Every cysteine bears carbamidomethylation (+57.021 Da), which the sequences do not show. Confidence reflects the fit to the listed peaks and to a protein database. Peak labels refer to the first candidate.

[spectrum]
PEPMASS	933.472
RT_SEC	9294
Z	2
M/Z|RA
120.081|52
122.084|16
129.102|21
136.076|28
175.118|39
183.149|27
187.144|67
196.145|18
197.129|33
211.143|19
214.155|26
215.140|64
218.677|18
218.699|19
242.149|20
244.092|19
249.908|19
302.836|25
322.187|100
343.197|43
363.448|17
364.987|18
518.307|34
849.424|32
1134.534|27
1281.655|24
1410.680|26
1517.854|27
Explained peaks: y1 at 175.118, y2 at 322.187, y7 at 849.424, y10 at 1134.534, y12 at 1410.680, b2 at 215.140, b3 at 343.197, b2-H2O at 197.129, a2 at 187.144, internal LQ-CO at 214.155, internal LQ at 242.149, Imm-F at 120.081
Assignment: TLQIEFGIDNNLADFR [0.90]
PTMs: none | Formula: C83H128N22O27 | Calculated monoisotopic mass: 1864.9319 Da | Matched intensity: 60% | Bonds covered: 7 of 15 | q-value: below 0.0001 | Source protein: Protease 3 (ptrA, B4F2F8) | Observed mass: 1864.929 Da | Residues the ladder does not order: T1-L2, E5-F6, G7-D9, N10-D14

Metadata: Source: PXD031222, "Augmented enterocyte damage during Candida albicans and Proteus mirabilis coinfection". The study covers Candida albicans and Proteus mirabilis HI4320. Experimental condition: strain: HI4320; medium: KBM cell culture medium; treatment: none (unconditioned medium); time: 5 h. Digestion of the proteins employed trypsin. The spectra were recorded on Q Exactive HF.